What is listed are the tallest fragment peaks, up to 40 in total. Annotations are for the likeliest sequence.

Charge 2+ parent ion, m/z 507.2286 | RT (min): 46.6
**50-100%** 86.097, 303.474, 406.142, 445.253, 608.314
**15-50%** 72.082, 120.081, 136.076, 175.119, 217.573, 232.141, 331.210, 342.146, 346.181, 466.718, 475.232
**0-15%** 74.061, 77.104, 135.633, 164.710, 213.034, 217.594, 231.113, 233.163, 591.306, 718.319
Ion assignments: 175.119 y1; 232.141 y2; 331.210 y3; 445.253 y4; 608.314 y5; 406.142 b3; 342.146 b3-64; 718.319 b6-64; 231.113 a2; 475.232 precursor-64^2; 72.082 immonium V; 120.081 immonium F; 136.076 immonium Y
Best candidate: (-17.03)-QFM(+15.99)YNVGR [firm]
Elemental formula: C45H64N12O13S
Precursor mass error: -1.0 ppm
Bonds covered: 5 of 7
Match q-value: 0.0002
From protein: LD43819p (Dmel\CG1416, Q9V9Q4)
Location: 137-144
Stretches of unproven order: Q1-M3

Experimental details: The sample originates from Drosophila melanogaster. Sample details: material: cultured cells; medium: Schneider's Drosophila medium; time: 48 h. Protease for the digest: trypsin. MS/MS on Q Exactive HF, fragmentation by HCD.